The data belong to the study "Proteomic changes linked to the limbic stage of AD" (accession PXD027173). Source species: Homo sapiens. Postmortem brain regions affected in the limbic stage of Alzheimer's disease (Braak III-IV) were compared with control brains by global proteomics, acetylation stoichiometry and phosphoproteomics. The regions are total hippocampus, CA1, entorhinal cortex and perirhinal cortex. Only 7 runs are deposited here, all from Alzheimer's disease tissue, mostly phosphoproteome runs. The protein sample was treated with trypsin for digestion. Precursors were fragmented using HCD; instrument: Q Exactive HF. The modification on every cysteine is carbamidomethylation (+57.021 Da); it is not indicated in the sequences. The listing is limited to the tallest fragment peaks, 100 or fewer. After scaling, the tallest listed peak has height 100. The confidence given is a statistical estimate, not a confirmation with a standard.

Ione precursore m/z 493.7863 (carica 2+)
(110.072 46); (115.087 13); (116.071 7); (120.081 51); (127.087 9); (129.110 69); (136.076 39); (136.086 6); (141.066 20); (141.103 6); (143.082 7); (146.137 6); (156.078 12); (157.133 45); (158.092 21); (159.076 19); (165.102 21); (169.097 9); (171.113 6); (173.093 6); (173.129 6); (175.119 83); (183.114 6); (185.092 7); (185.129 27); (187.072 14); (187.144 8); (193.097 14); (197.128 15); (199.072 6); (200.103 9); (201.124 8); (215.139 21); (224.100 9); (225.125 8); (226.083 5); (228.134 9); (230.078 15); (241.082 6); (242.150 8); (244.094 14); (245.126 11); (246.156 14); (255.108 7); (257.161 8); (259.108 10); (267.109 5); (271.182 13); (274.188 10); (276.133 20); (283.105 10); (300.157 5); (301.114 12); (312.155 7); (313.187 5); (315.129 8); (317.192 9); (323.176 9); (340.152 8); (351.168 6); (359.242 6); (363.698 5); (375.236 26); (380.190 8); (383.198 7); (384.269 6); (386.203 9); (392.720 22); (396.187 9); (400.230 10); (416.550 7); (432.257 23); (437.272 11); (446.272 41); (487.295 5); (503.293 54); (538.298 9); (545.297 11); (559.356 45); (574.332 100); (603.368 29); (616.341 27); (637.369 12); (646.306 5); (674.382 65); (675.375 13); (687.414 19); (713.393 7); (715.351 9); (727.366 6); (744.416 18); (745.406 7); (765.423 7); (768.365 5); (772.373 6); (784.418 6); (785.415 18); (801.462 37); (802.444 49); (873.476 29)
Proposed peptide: LAQDLATVR (0.99)
PTMs: none
Monoisotopic mass: 985.5556 Da
Precursor error: +2.4 ppm
Intensity explained: 30%
Precursor neutral mass: 985.558 Da
Cleavage: one end was not made by the enzyme
Matched peaks: 157.133 (a2); 158.092 (y1-NH3); 175.119 (y1); 185.129 (b2); 257.161 (y2-NH3); 274.188 (y2); 300.157 (internal DLA); 313.187 (b3); 315.129 (internal AQD); 375.236 (y3); 392.720 (y7-H2O^2); 446.272 (y4); 559.356 (y5); 674.382 (y6); 785.415 (y7-NH3); 802.444 (y7); 873.476 (y8)